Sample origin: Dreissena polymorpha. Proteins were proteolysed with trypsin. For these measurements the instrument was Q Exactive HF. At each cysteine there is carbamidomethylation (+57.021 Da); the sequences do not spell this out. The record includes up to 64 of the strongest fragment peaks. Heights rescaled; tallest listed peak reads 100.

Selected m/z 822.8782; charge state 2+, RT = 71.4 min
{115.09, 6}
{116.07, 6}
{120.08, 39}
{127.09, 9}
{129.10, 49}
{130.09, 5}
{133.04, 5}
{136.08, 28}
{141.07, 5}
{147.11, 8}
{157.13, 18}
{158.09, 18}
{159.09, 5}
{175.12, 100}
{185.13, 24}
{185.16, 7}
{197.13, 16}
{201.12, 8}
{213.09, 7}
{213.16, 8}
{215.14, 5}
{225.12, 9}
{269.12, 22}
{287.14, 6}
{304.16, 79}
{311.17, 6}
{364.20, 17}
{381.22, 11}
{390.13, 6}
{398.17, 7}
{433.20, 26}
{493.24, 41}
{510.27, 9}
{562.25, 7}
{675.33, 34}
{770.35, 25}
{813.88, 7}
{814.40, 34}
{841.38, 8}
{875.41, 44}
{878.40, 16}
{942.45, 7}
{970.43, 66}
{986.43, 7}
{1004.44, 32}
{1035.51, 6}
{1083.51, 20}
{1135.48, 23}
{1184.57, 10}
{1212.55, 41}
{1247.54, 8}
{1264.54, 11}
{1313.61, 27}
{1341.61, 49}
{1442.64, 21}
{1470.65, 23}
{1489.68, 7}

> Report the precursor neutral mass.
Neutral mass: 1643.742 Da; formula: (m/z − 1.00728) × 2.

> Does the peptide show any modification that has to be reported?
Yes. Present: cyclisation to pyroglutamate on the N-terminus.

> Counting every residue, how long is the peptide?
13 residues.

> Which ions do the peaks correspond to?
mz,ion
175.12,y1 +R
304.16,y2 +E
433.20,y3 +E
562.25,y4 +E
675.33,y5 +L
875.41,y7 +AE
1004.44,y8 +E
1135.48,y9 +M
1264.54,y10 +E
225.12,b2 +(-17.03)-QL
381.22,b3 +R
510.27,b4 +E
770.35,b6 +ME
841.38,b7 +A
970.43,b8 +E
1083.51,b9 +L
1212.55,b10 +E
1341.61,b11 +E
1470.65,b12 +E
158.09,y1-NH3
287.14,y2-NH3
986.43,y8-H2O
364.20,b3-NH3
493.24,b4-NH3
197.13,a2
1184.57,a10
1313.61,a11
1442.64,a12
813.88,precursor-H2O²⁺
390.13,internal EME

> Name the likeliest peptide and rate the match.
(-17.03)-QLREMEAELEEER, secure, 99%

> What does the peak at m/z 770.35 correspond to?
Ion b6 is the peak at m/z 770.35: the first 6 residues (QLREME), charge 1+.

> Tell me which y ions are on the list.
y1, y2, y3, y4, y5, y7, y8, y9 and y10.

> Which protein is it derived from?
Myosin motor domain-containing protein (DPMN_026642, A0A9D4RDQ0), residues 1490 to 1502.

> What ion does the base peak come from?
Ion: y1. m/z: 175.12. Corresponds to the last residue (R), charge 1+.